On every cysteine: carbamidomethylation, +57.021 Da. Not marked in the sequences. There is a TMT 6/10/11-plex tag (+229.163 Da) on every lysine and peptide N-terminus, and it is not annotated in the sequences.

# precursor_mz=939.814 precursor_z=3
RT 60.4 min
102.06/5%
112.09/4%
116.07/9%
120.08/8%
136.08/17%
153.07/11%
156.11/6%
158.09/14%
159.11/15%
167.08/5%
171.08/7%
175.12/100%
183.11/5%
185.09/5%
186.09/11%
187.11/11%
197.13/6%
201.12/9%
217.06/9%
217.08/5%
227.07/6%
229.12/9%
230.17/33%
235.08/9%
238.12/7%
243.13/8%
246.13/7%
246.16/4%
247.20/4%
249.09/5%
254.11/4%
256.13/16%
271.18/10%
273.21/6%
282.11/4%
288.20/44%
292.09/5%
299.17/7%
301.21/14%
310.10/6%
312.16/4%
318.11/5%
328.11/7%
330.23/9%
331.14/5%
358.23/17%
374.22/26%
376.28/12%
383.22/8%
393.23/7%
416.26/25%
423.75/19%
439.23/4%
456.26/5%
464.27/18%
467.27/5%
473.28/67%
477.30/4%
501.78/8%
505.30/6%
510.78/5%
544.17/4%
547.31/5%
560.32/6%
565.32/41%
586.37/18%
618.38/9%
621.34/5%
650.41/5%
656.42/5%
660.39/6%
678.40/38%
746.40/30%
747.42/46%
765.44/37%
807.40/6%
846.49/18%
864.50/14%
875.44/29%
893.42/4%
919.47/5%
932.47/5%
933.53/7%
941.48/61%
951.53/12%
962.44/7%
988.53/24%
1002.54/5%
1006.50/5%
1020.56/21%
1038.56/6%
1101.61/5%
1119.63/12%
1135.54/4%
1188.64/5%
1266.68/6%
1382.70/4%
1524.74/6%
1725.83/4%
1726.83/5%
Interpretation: AYTISVSSVEDTM[Oxidation]SLLECLGQIR
Confidence: 0.99
Mods: oxidation on M13 | Chemical formula: C117[13C]4H202N29[15N]O42S2 | Share of listed intensity explained: 67% | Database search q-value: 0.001 | Source protein: Ryanodine receptor 1 (Ryr1, E9PZQ0) | Location: 2142-2164 | Protein's organism: Mus musculus
Annotation: 102.06 Imm-E; 112.09 Imm-R-NH3; 136.08 Imm-Y; 158.09 y1-NH3; 159.11 int. SV-CO; 175.12 y1; 183.11 int. IS-H2O; 186.09 int. GQ; 187.11 int. SV; 201.12 int. IS; 217.06 int. M[Oxidation]S-H2O; 217.08 int. DT; 229.12 int. VE; 230.17 intact tag; 235.08 int. M[Oxidation]S; 243.13 int. LE; 249.09 int. TM[Oxidation]; 271.18 y2-NH3; 273.21 a1; 288.20 y2; 299.17 int. LGQ; 301.21 b1; 331.14 int. CLG; 416.26 y3; 456.26 y4-NH3; 464.27 b2; 473.28 y4; 547.31 b3-H2O; 565.32 b3; 586.37 y5; 650.41 a4; 660.39 b4-H2O; 678.40 b4; 746.40 y6; 747.42 b5-H2O; 765.44 b5; 846.49 b6-H2O; 864.50 b6; 875.44 y7; 933.53 b7-H2O; 951.53 b7; 988.53 y8; 1020.56 b8-H2O; 1038.56 b8; 1101.61 y9; 1119.63 b9-H2O; 1188.64 y10; 1266.68 b10

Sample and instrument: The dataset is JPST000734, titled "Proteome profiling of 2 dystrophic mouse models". The sample derives from Mus musculus. Recorded for this sample: strain: C57BL/6 background; material: tibialis anterior muscle; health: mixed: healthy and Duchenne muscular dystrophy models; time: 16 weeks of age; multiplexed genotypes: wild type, mdx, mdx52 (3 mice each); fraction: IEF fraction 26. The digest was prepared with trypsin. Acquired on Q Exactive with HCD.